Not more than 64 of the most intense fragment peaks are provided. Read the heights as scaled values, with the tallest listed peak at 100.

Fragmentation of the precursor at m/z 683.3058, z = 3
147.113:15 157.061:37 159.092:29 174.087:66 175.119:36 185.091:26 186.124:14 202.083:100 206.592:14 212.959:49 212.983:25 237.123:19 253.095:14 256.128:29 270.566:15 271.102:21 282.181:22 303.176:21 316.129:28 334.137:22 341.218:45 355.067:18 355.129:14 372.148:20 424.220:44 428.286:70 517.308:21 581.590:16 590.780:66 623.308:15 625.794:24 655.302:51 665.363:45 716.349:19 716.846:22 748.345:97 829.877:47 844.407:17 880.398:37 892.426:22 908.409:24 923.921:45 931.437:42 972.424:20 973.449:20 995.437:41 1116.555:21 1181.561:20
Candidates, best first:
1. NSSTYWEGKSDM[Oxidation]ETLQR (prob. 0.99)
PTMs: oxidation on M12
Chemical formula: C85H130N24O33S
Monoisotopic mass: 2046.8953 Da
Error: +0.1 ppm
Explained intensity: 56%
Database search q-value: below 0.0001
Order taken from the database: N1-S2, G8-K9, D11-E13, T14-L15
Ion assignments: 175.119 -> y1 +R, 303.176 -> y2 +Q, 517.308 -> y4 +TL, 908.409 -> y7 +DM[Oxidation]E, 995.437 -> y8 +S, 590.780 -> y10^2 +GK, 655.302 -> y11^2 +E, 748.345 -> y12^2 +W, 829.877 -> y13^2 +Y, 880.398 -> y14^2 +T, 923.921 -> y15^2 +S, 202.083 -> b2 +NS, 844.407 -> y7-CH4SO, 1116.555 -> y10-CH4SO, 623.308 -> y11-CH4SO^2, 716.349 -> y12-CH4SO^2, 271.102 -> b3-H2O, 372.148 -> b4-H2O, 174.087 -> a2, 186.124 -> int(GK), 316.129 -> int(WE), 159.092 -> immonium W, 716.846 -> y12-CH4SO^2 isotope

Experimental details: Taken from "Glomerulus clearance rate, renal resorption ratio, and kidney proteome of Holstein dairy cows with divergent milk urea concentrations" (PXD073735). The sample analysed here came from Bos taurus. Digestion enzyme: trypsin. Mass spectrometer: Q Exactive HF.